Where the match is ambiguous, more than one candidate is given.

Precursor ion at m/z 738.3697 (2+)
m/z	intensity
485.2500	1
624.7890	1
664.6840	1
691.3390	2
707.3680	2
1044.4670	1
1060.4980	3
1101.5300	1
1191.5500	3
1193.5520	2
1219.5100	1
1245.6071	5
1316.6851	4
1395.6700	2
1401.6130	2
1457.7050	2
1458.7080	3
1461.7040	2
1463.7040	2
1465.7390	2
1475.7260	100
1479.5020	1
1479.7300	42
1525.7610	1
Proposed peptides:
1. K[+57.0215]VFSGDGKDFYR (25%)
2. [+57.0215]-KVFSGDGKDFYR (5%)
3. something unlisted (70%)
Positional isomers that this scan does not fully resolve.
Ion assignments (first sequence): 485.2500 -> y3, 691.3390 -> b6, 1044.4670 -> y9, 1191.5500 -> y10, 1475.7260 -> p

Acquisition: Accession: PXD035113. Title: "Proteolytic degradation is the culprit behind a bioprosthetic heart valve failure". The sample analysed here came from Homo sapiens. Protein cleavage by trypsin. The data come from maXis.